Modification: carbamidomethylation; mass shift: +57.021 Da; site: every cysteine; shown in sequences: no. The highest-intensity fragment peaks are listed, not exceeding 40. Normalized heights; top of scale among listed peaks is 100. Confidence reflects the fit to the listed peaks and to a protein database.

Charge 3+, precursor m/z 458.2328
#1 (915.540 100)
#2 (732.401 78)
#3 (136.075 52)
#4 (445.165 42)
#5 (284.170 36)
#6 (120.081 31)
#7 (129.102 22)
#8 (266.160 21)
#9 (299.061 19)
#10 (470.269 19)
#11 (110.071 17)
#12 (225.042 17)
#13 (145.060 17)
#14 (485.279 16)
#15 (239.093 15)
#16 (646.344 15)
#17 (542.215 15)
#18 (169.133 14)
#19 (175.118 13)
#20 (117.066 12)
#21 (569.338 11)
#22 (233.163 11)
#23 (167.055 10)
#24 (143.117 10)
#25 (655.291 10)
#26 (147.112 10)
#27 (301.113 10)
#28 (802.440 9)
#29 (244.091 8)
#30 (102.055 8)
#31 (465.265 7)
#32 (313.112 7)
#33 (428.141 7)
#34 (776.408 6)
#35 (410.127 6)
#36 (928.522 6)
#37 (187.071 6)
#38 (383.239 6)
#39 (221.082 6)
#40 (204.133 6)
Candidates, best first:
* SGGENPVYVSVHK	0.99
Molecular formula: C60H93N17O20; Taxon: Flavobacterium johnsoniae
Fragment annotation:
| m/z | ion |
|---|---|
| 147.11 | y1 |
| 284.17 | y2 |
| 383.24 | y3 |
| 470.27 | y4 |
| 569.34 | y5 |
| 732.40 | y6 |
| 928.52 | y8 |
| 145.06 | b2 |
| 445.17 | b5 |
| 542.22 | b6 |
| 129.10 | y1-H2O |
| 266.16 | y2-H2O |
| 313.11 | b4-H2O |
| 428.14 | b5-NH3 |
| 117.07 | a2 |
| 187.07 | int(GE) |
| 244.09 | int(EN) |
| 301.11 | int(GEN) |
| 102.06 | immonium E |
| 110.07 | immonium H |
| 136.08 | immonium Y |

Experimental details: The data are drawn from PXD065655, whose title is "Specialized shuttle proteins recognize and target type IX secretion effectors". The sample was prepared from Flavobacterium johnsoniae. Conditions of this sample: strain: CJ1827 (streptomycin-resistant derivative of ATCC 17061); material: cell lysate; medium: Casitone Yeast Extract (CYE); extract: anti-GFP co-immunoprecipitation after DSSO cross-linking. Digested with trypsin. Acquisition instrument: Q Exactive Plus. Charge deconvolution was applied to those fragments whose charge was readable.